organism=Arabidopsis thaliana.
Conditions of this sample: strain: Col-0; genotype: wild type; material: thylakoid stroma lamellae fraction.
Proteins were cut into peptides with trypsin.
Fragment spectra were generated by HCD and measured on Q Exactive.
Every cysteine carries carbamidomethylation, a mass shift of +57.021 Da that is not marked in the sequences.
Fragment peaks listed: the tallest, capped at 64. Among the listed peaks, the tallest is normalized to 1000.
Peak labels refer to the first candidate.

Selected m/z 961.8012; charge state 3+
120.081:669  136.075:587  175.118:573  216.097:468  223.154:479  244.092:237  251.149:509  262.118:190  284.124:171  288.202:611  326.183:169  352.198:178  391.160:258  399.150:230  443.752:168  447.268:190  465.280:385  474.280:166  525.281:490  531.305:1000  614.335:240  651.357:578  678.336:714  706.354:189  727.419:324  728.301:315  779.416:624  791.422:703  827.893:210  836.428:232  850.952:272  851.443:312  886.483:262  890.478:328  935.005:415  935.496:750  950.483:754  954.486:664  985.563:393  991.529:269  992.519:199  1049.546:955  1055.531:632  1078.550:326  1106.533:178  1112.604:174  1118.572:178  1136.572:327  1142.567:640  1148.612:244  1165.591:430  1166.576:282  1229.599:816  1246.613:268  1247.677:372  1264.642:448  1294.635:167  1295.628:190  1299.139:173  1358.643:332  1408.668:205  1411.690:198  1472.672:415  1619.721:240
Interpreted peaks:
175.12	y1
288.20	y2
474.28	y3
531.31	y4
678.34	y5
791.42	y6
954.49	y7
1055.53	y8
1142.57	y9
1229.60	y10
1358.64	y11
1472.67	y12
1619.72	y13
251.15	b2
352.20	b3
465.28	b4
651.36	b5
326.18	b5++
779.42	b6
836.43	b7
950.48	b8
1049.55	b9
525.28	b9++
1136.57	b10
1264.64	b11
1411.69	b12
706.35	b12++
827.89	b14++
614.34	y5-CH4SO
727.42	y6-CH4SO
991.53	y8-CH4SO
1165.59	y10-CH4SO
1294.64	y11-CH4SO
447.27	b4-H2O
1118.57	b10-H2O
1246.61	b11-H2O
223.15	a2
216.10	internal SQ
244.09	internal NE
262.12	internal FN
391.16	internal FNE
120.08	imm. F
136.08	imm. Y
1295.63	y11-CH4SO isotope
Best match: HITLWQGNVSQFNESSTYLM[+15.9949]GWLR
Conf.: near certain, 99%
Modified residues: oxidation on M20; Monoisotopic mass: 2882.3810 Da; Error: +0.3 ppm; Share of listed intensity explained: 77%; Cleavages seen: 22 of 23; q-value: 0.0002; Neutral mass: 2882.382 Da